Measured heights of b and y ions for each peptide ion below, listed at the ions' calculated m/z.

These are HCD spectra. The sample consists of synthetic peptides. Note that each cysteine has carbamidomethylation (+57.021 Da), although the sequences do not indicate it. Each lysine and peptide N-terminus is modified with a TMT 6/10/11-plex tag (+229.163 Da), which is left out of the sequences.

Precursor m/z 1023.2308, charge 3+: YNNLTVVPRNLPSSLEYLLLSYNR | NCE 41
```text
- 175.119   848 [y1]
- 289.162   101 [y2]
- 393.234   532 [b1]
- 452.225   152 [y3]
- 507.276   380 [b2]
- 539.257   253 [y4]
- 621.319   709 [b3]
- 643.875   101 [b9++]
- 652.341   228 [y5]
- 700.896   101 [b10++]
- 734.403   430 [b4]
- 757.438   139 [b11++]
- 765.425   266 [y6]
- 834.454   76 [y14++]
- 835.451   924 [b5]
- 878.509   165 [y7]
- 892.996   291 [b14++]
- 934.520   646 [b6]
- 949.539   316 [b15++]
- 1014.060   1000 [b16++]
- 1033.588   519 [b7]
- 1041.573   329 [y8]
- 1095.591   405 [b17++]
- 1117.121   127 [y19++]
- 1152.134   177 [b18++]
- 1170.615   114 [y9]
- 1283.699   114 [y10]
- 1447.287   127 [b23++]
- 1457.763   253 [y12]
- 1554.816   304 [y13]
```

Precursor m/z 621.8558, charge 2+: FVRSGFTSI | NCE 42
```text
- 132.102   600 [y1]
- 219.134   1000 [y2]
- 320.182   140 [y3]
- 360.224   120 [b4++]
- 377.239   980 [b1]
- 388.734   160 [b5++]
- 462.269   160 [b6++]
- 476.307   680 [b2]
- 512.792   260 [b7++]
- 556.309   420 [b8++]
- 611.304   40 [y6]
- 632.408   40 [b3]
- 719.440   20 [b4]
- 767.405   100 [y7]
- 776.462   80 [b5]
- 866.473   220 [y8]
- 923.530   60 [b6]
- 1024.578   60 [b7]
```

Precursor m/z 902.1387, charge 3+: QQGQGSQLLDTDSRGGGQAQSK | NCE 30
```text
- 358.229   222 [b1]
- 486.287   111 [b2]
- 602.833   1000 [y10++]
- 710.871   556 [y12++]
- 1174.094   111 [y21++]
- 1284.675   222 [b10]
- 1500.749   333 [b12]
```

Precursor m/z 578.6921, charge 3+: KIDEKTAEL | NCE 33
```text
- 132.102   29 [y1]
- 294.218   171 [b1++]
- 350.760   114 [b2++]
- 408.273   1000 [b3++]
- 472.794   143 [b4++]
- 587.428   14 [b1]
- 651.423   57 [b5++]
- 701.947   29 [b6++]
- 737.466   43 [b7++]
- 790.487   714 [y5]
- 801.987   43 [b8++]
- 815.539   29 [b3]
- 919.530   243 [y6]
- 1034.557   43 [y7]
- 1147.641   43 [y8]
```

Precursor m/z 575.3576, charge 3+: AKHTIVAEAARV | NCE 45
```text
- 118.086   50 [y1]
- 274.187   70 [y2]
- 301.207   330 [b1]
- 329.736   230 [b2++]
- 345.224   110 [y3]
- 398.266   720 [b3++]
- 416.262   490 [y4]
- 448.790   970 [b4++]
- 505.332   1000 [b5++]
- 545.304   90 [y5]
- 554.866   560 [b6++]
- 590.384   470 [b7++]
- 616.341   720 [y6]
- 654.906   330 [b8++]
- 658.465   80 [b2]
- 690.424   100 [b9++]
- 712.433   140 [y11++]
- 715.410   500 [y7]
- 725.943   160 [b10++]
- 795.524   60 [b3]
- 828.494   300 [y8]
- 929.541   240 [y9]
- 1066.600   180 [y10]
```